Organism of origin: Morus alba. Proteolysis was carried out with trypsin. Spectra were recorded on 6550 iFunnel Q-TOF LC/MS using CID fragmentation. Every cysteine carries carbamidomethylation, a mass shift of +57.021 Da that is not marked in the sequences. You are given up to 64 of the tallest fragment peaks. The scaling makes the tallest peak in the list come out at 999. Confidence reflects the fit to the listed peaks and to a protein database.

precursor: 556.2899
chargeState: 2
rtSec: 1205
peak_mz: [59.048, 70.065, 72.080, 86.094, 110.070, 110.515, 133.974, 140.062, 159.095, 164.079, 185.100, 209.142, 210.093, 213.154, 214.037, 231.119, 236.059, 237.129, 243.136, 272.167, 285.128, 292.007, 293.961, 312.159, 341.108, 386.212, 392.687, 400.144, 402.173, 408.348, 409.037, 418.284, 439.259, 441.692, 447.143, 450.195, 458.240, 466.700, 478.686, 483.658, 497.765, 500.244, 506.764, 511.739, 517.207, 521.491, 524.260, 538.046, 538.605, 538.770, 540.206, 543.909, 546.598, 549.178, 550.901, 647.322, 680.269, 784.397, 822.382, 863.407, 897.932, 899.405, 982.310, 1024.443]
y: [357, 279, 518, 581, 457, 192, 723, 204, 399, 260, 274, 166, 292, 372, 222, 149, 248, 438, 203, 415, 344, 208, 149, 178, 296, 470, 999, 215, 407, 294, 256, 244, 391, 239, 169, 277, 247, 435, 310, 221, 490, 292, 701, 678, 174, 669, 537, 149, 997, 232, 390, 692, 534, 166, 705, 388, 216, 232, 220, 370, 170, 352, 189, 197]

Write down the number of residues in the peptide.
9 residues.

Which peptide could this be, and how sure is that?
#1 VIDHFNNPR (confident)

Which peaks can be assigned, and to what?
{"L/I immonium": 86.094, "V immonium": 72.080, "y_3": 386.212, "H immonium": 110.070, "y_2": 272.167, "y_5": 647.322, "y_7": 899.405, "P immonium": 70.065, "y_7-NH3²⁺": 441.692, "b_7-H2O": 822.382}

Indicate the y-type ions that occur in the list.
y2, y3, y5 and y7.

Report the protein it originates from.
Iron-sulfur cluster assembly protein (L484_015026, W9RQC1, Morus notabilis), residues 34 to 42.

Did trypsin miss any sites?
Count: 0.

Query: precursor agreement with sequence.
A theoretical m/z of 556.2858 puts the error at +7.4 ppm.